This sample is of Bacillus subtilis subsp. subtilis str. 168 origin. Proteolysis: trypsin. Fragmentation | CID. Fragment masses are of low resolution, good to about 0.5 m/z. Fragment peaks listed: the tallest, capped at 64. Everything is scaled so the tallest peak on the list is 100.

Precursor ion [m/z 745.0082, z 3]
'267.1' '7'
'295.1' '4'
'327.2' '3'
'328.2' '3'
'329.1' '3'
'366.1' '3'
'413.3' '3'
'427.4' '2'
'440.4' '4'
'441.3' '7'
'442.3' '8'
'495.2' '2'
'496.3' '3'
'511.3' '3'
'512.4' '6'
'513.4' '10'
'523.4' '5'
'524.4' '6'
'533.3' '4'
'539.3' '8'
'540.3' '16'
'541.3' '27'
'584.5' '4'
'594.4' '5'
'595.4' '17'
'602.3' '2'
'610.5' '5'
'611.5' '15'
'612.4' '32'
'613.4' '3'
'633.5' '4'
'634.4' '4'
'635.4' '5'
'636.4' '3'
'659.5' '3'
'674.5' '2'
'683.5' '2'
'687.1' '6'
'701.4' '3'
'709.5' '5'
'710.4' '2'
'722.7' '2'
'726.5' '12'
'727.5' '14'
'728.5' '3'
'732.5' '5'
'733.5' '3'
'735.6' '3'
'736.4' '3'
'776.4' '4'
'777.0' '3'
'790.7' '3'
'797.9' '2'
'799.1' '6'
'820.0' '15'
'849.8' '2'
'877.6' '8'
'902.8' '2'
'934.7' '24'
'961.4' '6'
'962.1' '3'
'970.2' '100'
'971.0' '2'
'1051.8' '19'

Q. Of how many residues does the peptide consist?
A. The peptide is 19 residues long.

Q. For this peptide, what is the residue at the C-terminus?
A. Lysine, symbol K.

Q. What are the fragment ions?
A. y11^2+ 683.5, y13^2+ +GE 776.4, y14^2+ +S 820.0, y15^2+ +D 877.6, y16^2+ +N 934.7, y17^2+ +A 970.2, y18^2+ +Y 1051.8, b2 +MY 295.1, b3 +A 366.1, b5 +ND 595.4, y14-H2O^3+ or y14-NH3^3+ 541.3

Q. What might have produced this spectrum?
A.
1) MYANDSGELQYTLNNEDKK: 99%